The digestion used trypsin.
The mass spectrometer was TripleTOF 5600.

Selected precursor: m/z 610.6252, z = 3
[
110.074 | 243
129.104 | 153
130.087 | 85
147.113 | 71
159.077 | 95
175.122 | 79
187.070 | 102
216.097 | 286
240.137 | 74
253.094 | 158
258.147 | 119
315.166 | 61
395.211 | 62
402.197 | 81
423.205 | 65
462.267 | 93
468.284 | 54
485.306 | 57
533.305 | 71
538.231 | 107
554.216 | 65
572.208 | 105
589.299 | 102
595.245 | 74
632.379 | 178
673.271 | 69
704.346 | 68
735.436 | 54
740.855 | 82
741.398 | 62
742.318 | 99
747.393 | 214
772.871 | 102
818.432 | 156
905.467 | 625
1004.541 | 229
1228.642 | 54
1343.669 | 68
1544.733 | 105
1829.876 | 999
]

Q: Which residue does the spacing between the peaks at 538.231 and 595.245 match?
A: Between the peaks lies a gap of 57.014, matching glycine (G), for which the residue mass is 57.021.

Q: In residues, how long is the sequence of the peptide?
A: Number of residues: 16.

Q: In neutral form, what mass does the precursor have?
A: 1828.854 Da. Working: subtract the proton mass 1.00728 from the m/z, then multiply by 3.

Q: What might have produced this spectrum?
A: DAVHDGFDM(ox)NARPLQK (high)

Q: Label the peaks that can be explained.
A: y1 (147.113), y4 (485.306), y12++ (704.346), y13 (1544.733), y13++ (772.871), b2 (187.070), b4 (423.205), b5 (538.231), b6 (595.245), b7 (742.318), b12++ (673.271), y1-H2O (129.104), y1-NH3 (130.087), y4-NH3 (468.284), y11-CH4SO (1228.642), y12-CH4SO (1343.669), a2 (159.077), a3 (258.147), precursor (1829.876), imm H (110.074)

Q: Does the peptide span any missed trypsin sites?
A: It has none.

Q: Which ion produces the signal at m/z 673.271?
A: The annotation at m/z 673.271 is b12++, which stands for the first 12 residues (DAVHDGFDMNAR), charge 2+.

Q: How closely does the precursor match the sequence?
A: The expected m/z is 610.6248, making the error +0.6 ppm.